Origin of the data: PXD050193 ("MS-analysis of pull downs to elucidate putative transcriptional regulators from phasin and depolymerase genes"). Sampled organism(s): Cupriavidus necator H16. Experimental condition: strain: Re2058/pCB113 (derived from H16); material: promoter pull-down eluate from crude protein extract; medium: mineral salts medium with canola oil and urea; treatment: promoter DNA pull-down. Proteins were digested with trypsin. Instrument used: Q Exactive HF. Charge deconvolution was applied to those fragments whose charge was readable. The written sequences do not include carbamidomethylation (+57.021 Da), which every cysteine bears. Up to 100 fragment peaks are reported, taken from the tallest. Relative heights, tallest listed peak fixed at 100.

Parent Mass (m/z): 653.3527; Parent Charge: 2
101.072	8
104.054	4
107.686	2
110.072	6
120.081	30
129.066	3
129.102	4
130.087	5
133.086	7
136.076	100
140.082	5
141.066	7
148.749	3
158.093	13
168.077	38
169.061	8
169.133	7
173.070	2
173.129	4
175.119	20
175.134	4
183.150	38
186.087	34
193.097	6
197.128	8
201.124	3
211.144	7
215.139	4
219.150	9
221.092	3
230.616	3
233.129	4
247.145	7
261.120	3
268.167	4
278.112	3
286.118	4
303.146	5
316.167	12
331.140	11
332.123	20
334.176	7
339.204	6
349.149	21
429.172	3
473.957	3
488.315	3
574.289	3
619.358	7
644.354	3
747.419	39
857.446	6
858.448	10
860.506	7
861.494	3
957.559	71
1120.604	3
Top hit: QGYPIGAMVTLR
Confidence: very strong
Molecular formula: C58H96N16O16S
Monoisotopic mass: 1304.6911 Da
Precursor error: -0.2 ppm
Matched intensity: 75%
Backbone bonds with an ion: 7 of 11
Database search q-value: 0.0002
Organism: Cupriavidus necator
Stretches of unproven order: Q1-G2, G6-A7, V9-L11
Fragment ions:
m/z 136.076: immonium Y
m/z 957.559: y9
m/z 747.419: y7
m/z 183.150: int(PI-CO)
m/z 168.077: b2-H2O
m/z 186.087: b2
m/z 349.149: b3
m/z 332.123: b3-NH3
m/z 175.119: y1
m/z 158.093: a2
m/z 331.140: b3-H2O
m/z 169.061: b2-NH3
m/z 101.072: a1
m/z 197.128: int(TL-H2O)
m/z 860.506: y8
m/z 619.358: y5
m/z 211.144: int(PI)
m/z 193.097: int(GY-CO)
m/z 339.204: int(PIGA)
m/z 173.129: int(VT-CO)
m/z 215.139: int(TL)
m/z 268.167: int(PIG)
m/z 104.054: immonium M
m/z 221.092: int(GY)
m/z 1120.604: y10
m/z 644.354: parent-H2O++
m/z 488.315: y4
m/z 201.124: int(VT)
m/z 129.066: int(GA)
m/z 429.172: b4-NH3